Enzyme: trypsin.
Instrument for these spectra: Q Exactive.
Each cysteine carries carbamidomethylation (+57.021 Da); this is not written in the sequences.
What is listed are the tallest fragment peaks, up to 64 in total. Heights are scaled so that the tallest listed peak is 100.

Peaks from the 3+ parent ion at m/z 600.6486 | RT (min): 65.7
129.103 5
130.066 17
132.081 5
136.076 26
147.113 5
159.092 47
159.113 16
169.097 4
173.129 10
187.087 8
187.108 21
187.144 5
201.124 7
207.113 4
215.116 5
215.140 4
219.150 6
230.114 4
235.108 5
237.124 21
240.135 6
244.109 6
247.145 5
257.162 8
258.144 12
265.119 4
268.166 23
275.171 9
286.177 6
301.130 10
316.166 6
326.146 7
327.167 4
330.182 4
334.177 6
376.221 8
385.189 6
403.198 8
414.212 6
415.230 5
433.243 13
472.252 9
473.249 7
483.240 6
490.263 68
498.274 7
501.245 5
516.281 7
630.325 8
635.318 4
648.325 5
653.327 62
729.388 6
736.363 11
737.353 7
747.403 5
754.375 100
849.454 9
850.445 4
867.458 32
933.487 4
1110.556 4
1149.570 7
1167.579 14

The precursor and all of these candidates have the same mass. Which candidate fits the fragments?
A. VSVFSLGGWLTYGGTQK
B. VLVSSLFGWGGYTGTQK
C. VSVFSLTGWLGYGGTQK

Candidate A. Matched ions (b and y): 15 for A, 5 for B and 10 for C.

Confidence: confident
Peak assignments:
ion	m/z
y7	754.375
y5	490.263
y6	653.327
imm. W	159.092
y8	867.458
imm. Y	136.076
b3-18	268.166
y5-17(2+)	237.124
b2	187.108
a2	159.113
y11	1167.579
b4	433.243
y2-17	258.144
y7-18	736.363
internal GGW	301.130
internal SL-28	173.129
y8-18	849.454
y2	275.171
y5-18	472.252
y3	376.221
y2-18	257.162
y11-18	1149.570
internal SL	201.124
y7-17	737.353
b3	286.177
internal LGGW	414.212
b8-18	729.388
internal SVF-18	316.166
internal VF-28	219.150
internal GW	244.109
internal SVF	334.177
b4-18	415.230
y1-18	129.103
internal FS	235.108
y1	147.113
b8	747.403
internal VF	247.145
internal LT-28	187.144
y6(2+)	327.167
b9	933.487
internal LT	215.140
y6-18	635.318
internal TQ	230.114
internal FS-28	207.113
y10	1110.556
b2-18	169.097
internal TY	265.119